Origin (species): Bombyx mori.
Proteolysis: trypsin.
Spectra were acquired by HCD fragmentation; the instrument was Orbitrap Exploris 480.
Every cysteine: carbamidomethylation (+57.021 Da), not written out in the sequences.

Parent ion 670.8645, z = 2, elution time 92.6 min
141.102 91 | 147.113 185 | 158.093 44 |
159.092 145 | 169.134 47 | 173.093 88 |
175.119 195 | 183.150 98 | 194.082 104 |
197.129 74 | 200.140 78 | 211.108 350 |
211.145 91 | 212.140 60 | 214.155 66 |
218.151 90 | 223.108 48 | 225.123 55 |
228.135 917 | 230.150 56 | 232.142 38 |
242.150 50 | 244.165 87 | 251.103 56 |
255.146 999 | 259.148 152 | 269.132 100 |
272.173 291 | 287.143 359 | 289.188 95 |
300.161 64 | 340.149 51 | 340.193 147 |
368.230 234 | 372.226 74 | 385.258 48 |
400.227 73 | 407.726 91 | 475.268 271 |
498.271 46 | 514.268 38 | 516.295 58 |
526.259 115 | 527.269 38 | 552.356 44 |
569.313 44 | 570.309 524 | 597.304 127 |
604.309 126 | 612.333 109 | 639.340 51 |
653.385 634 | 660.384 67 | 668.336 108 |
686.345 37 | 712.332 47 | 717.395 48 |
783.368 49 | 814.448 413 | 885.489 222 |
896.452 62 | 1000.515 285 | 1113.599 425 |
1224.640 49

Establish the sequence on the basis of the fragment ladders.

The neutral mass calculated from the precursor m/z 670.8645 and charge 2+ is 1339.714 Da.

y-ion ladder, read starting at the C-terminus, from H2O plus a proton (19.018):
y1 147.113: +128.095 = K
y2 218.151: +71.038 = A
y3 289.188: +71.037 = A
y4 475.268: +186.080 = W
y5 604.309: +129.041 = E
y6 717.395: +113.086 = L/I
y7 814.448: +97.053 = P
y8 885.489: +71.041 = A
y9 1000.515: +115.026 = D
y10 1113.599: +113.084 = L/I
Delta mass, final y ion to intact peptide (MH+): 227.12 = tentatively A + R, or L/I + N, or Q + V, order unknown

Partial sequence: [gap 227.12]LDAPLEWAAK. Each L may be isoleucine.

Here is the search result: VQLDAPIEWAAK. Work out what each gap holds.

227.12 Da is VQ, whose residues add up to 227.127.
Its calculated mass is 1339.714 Da, and the precursor gives 1339.714.

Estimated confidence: 0.99
Assigned peaks: 147.113 -> y1; 159.092 -> imm W; 200.140 -> a2; 211.108 -> b2-NH3; 218.151 -> y2; 228.135 -> b2; 289.188 -> y3; 407.726 -> y7²⁺; 475.268 -> y4; 597.304 -> int. PIEWA; 604.309 -> y5; 612.333 -> y11-H2O²⁺; 717.395 -> y6; 814.448 -> y7; 885.489 -> y8; 1000.515 -> y9; 1113.599 -> y10; 1224.640 -> y11-NH3